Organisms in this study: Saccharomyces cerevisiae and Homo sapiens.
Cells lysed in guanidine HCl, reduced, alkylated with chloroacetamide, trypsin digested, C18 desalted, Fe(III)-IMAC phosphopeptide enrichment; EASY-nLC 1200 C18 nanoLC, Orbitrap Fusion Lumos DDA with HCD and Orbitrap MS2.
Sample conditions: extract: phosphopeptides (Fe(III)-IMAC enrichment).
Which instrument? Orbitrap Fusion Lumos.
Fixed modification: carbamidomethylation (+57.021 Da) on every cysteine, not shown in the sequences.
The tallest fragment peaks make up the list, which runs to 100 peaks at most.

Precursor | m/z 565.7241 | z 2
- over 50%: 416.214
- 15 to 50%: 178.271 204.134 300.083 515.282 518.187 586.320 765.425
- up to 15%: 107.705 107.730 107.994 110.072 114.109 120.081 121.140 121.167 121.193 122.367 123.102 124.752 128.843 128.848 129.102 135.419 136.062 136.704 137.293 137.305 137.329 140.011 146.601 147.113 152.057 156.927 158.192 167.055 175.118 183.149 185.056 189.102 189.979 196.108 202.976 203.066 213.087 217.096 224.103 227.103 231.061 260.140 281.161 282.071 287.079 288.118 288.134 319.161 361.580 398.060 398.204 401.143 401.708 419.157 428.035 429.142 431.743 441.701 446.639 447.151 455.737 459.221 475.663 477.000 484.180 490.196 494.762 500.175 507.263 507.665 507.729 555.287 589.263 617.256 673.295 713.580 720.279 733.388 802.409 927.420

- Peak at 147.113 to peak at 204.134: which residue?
  The match is glycine (G): gap 57.021, residue mass 57.021.

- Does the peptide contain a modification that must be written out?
  Yes. What should be reported: phosphorylation on S3.

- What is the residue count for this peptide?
  Residue count: 10.

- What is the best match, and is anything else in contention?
  DDS(+79.97)FAVPDGK, secure

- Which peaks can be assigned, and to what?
  y1 = 147.113, y2 = 204.134, y3 = 319.161, y4 = 416.214, y5 = 515.282, y6 = 586.320, y7 = 733.388, b2 = 231.061, b3 = 398.060, y1-H2O = 129.102, y4-H2O = 398.204, y8-H3PO4 = 802.409, y8-H3PO4++ = 401.708, y9-H3PO4++ = 459.221, b3-H3PO4 = 300.083, b4-H3PO4 = 447.151, b5-H3PO4 = 518.187, b6-H3PO4 = 617.256, a2 = 203.066, internal PD = 213.087, imm F = 120.081

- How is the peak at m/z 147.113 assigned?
  You are looking at y1 at m/z 147.113, which corresponds to the last residue (K), charge 1+.

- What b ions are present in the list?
  b2 and b3.